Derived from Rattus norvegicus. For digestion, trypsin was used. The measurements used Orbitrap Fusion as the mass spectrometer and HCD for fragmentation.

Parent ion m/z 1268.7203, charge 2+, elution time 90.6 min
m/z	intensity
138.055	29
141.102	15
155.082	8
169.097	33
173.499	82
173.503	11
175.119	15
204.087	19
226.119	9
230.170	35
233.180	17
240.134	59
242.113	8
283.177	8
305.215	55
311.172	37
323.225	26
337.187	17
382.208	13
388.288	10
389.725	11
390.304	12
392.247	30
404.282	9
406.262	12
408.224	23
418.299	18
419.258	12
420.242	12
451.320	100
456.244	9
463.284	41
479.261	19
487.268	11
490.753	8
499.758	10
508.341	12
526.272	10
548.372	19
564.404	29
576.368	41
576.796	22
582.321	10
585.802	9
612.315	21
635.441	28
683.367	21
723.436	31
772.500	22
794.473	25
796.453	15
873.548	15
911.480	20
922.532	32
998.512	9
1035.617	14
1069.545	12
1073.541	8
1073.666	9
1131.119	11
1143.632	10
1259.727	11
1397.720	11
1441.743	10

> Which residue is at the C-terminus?
Lysine, written K.

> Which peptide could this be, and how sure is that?
(+304.21)-SALFAQINQGESITHALK(+304.21) [very strong]

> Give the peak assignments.
- intact tag, 305.215
- b1, 392.247
- y1, 451.320
- b2, 463.284
- a3, 548.372
- y2, 564.404
- b3, 576.368
- y3, 635.441
- b4, 723.436
- y4, 772.500
- b5, 794.473
- y5, 873.548
- b6, 922.532
- b7, 1035.617
- y7, 1073.666
- y9, 1259.727

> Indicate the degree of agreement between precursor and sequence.
The error is -1.8 ppm relative to the theoretical m/z of 1268.7226.

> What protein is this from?
Adenylyl cyclase-associated protein 1 (Cap1, Q08163), residues 254 to 271.

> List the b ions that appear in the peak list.
b1, b2, b3, b4, b5, b6 and b7.